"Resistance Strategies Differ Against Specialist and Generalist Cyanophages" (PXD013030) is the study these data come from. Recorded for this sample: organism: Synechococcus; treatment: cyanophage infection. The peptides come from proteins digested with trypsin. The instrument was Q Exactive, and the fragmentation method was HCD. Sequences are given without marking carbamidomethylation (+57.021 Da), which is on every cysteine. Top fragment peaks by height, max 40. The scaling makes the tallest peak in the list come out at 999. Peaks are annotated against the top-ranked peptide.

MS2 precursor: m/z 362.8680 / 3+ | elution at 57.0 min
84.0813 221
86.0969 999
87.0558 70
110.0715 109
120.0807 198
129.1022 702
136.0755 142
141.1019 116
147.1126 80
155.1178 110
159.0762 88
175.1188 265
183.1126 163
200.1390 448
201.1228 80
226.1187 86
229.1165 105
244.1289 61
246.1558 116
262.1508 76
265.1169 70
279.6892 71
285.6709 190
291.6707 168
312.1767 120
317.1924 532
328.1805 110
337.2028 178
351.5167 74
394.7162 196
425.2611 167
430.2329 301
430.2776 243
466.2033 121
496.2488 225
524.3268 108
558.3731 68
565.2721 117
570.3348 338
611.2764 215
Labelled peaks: {"175.12": "y1", "246.16": "y2", "317.19": "y3", "430.28": "y4", "558.37": "y5", "279.69": "y5^2+", "337.20": "y6^2+", "394.72": "y7^2+", "430.23": "y8^2+", "87.06": "a1", "200.14": "a2", "244.13": "int DK", "84.08": "imm K-NH3", "86.10": "imm L/I"}
What it could be:
1. NIADDKIAAR	secure
Chemical formula: C45H79N15O16 | Precursor mass error: -0.7 ppm | Matched intensity: 48% | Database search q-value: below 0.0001 | Residues whose order the peaks leave open: N1-I2